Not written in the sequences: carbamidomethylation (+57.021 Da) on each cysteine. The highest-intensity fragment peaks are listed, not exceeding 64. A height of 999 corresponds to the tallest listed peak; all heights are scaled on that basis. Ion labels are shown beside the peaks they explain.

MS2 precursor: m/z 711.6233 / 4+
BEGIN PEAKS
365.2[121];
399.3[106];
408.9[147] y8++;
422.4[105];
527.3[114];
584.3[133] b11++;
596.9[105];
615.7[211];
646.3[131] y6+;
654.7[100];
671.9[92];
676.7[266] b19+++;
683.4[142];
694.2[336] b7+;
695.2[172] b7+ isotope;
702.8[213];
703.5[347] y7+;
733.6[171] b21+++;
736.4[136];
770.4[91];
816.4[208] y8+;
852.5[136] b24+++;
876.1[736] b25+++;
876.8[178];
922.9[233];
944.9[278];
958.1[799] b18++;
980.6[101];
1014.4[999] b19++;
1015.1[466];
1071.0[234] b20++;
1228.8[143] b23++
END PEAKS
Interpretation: AASHITLECALQTHPNVALIGEEVAAK
How sure: probable
Runners-up: none
Mods: only the fixed ones
Calculated monoisotopic mass: 2842.4647 Da
Error: -0.2 ppm
Cleavages seen: 9 of 26
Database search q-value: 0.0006
Protein match: Pyrophosphate--fructose 6-phosphate 1-phosphotransferase subunit beta (PFP-BETA, A3BA88)
Protein positions: 277-303

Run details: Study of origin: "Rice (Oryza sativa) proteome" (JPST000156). Species sampled: Oryza sativa. Sample conditions: material: undifferentiated cultured cells; extract: tryptic digest. The protease here was trypsin. The instrument used was LTQ Orbitrap. Low-resolution MS/MS; allow 0.5 m/z on fragment masses.